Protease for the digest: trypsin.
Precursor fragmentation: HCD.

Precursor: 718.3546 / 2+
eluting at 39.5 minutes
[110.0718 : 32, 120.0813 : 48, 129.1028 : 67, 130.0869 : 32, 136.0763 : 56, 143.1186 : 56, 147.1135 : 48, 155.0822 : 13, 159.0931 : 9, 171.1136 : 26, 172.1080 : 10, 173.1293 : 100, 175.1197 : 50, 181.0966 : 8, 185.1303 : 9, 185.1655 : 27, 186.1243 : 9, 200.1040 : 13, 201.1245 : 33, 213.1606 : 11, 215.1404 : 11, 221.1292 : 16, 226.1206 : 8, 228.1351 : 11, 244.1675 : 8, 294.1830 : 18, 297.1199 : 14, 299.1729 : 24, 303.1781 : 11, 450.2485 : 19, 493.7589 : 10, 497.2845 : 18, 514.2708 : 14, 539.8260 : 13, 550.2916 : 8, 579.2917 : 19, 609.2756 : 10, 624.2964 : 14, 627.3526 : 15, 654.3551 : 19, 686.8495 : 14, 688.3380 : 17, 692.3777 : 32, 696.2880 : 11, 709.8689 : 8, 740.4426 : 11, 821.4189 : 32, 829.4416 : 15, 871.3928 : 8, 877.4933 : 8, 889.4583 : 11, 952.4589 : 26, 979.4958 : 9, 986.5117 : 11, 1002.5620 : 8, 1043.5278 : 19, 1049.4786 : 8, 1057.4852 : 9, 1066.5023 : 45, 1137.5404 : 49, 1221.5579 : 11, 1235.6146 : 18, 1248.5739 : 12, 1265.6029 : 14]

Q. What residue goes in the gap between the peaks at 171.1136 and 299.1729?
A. The gap comes to 128.0593. The residue that fits is glutamine (Q), residue mass 128.0586.

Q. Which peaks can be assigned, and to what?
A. 175.1197 is y1 +R, 303.1781 is y2 +Q, 450.2485 is y3 +F, 579.2917 is y4 +E, 692.3777 is y5 +L, 821.4189 is y6 +E, 952.4589 is y7 +M, 1066.5023 is y8 +N, 1137.5404 is y9 +A, 1265.6029 is y10 +Q, 171.1136 is b2 +AV, 299.1729 is b3 +Q, 1049.4786 is y8-NH3, 1248.5739 is y10-NH3, 624.2964 is y10-H2O 2+, 143.1186 is a2, 120.0813 is imm. F

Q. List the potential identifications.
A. AVQANMELEFQR
Confidence: high